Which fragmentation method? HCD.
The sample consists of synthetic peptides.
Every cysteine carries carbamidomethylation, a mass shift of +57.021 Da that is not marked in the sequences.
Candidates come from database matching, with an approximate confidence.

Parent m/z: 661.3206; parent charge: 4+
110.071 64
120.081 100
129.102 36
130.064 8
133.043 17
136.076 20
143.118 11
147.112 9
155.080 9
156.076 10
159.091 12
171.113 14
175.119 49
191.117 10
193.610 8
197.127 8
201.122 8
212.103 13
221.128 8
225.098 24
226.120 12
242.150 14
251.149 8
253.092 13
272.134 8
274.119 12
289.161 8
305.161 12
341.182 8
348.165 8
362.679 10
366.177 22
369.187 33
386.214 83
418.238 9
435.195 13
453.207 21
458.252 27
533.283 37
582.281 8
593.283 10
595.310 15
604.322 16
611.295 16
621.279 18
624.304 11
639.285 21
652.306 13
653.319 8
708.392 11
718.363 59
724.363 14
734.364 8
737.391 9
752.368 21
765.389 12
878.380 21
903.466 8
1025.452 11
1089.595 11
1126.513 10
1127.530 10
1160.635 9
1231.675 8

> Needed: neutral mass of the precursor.
It comes to 2641.253 Da, via (m/z − 1.00728) × 4.

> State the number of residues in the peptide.
23 residues in total.

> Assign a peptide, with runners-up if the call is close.
1. IDHSWLPSDKSHITFCGGAFPNR (almost certain, 99%)

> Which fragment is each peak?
[(175.119, "y1 +R"), (289.161, "y2 +N"), (386.214, "y3 +P"), (193.610, "y3++"), (533.283, "y4 +F"), (604.322, "y5 +A"), (718.363, "y7 +GG"), (878.380, "y8 +C"), (1025.452, "y9 +F"), (1126.513, "y10 +T"), (366.177, "b3 +IDH"), (453.207, "b4 +S"), (639.285, "b5 +W"), (752.368, "b6 +L"), (272.134, "y2-NH3"), (369.187, "y3-NH3"), (611.295, "y11-H2O++"), (348.165, "b3-H2O"), (435.195, "b4-H2O"), (621.279, "b5-H2O"), (734.364, "b6-H2O"), (201.122, "a2"), (212.103, "internal-PN"), (225.098, "internal-HS"), (251.149, "internal-HI"), (253.092, "internal-DH"), (274.119, "internal-SW"), (652.306, "internal-PSDKSH"), (110.071, "Imm-H"), (120.081, "Imm-F"), (133.043, "Imm-C(cam)"), (159.091, "Imm-W")]